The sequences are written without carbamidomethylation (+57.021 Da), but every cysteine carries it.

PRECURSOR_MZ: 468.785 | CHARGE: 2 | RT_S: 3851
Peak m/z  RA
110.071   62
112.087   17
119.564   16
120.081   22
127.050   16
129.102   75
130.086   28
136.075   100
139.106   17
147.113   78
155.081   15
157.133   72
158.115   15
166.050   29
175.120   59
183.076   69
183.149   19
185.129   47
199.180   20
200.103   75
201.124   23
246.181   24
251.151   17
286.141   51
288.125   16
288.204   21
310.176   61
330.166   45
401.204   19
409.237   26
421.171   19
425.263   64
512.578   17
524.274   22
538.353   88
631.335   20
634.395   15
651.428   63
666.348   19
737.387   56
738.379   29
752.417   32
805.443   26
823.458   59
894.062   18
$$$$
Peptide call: GDLLLHIR (very high)
Modifications: none
Formula: C42H73N13O11
Intensity explained: 25%
Bonds covered: 5 of 7
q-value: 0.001
Observed mass: 935.555 Da
Residues whose order the peaks leave open: G1-L3
Peak labels:
mz,ion
538.353,y4
425.263,y3
651.428,y5
110.071,imm H
175.120,y1
286.141,b3
288.204,y2
112.087,imm R-NH3

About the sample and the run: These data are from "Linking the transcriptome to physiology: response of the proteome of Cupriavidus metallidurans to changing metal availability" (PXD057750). Organism(s): Cupriavidus metallidurans CH34. Protease: trypsin. Instrument = Orbitrap Exploris 480; fragmentation = HCD.